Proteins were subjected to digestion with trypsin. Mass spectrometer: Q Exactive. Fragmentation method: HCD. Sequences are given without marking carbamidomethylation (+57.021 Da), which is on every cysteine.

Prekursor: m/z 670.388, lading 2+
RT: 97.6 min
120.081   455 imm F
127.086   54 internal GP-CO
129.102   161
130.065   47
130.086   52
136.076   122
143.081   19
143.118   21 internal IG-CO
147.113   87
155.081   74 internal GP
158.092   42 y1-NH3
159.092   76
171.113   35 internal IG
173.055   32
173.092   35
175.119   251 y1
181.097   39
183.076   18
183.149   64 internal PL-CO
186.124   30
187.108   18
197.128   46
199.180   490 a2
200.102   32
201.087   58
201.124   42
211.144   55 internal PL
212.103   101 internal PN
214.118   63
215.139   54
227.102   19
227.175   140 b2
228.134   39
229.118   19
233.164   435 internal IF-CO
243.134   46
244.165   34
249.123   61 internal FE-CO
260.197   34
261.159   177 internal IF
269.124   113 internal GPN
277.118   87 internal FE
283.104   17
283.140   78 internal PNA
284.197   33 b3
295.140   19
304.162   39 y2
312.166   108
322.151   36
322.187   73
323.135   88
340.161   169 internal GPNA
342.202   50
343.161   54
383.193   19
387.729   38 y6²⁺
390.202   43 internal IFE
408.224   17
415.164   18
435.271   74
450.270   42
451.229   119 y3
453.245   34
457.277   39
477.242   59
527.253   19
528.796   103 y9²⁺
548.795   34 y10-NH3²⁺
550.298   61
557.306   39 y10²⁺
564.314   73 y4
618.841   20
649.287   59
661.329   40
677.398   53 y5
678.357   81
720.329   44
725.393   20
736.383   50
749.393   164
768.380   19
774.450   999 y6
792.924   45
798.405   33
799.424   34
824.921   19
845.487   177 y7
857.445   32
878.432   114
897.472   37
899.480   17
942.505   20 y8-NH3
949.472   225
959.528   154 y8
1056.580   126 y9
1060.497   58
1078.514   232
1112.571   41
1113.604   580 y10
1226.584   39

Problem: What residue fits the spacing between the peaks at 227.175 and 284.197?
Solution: The separation is 57.022, consistent with glycine (G) at residue mass 57.021.

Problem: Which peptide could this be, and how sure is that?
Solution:
1. LIGPNAPLIFER: 99%

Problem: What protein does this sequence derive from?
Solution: Hydroxymethylglutaryl-CoA synthase, cytoplasmic (HMGCS1, Q01581), residues 180 to 191.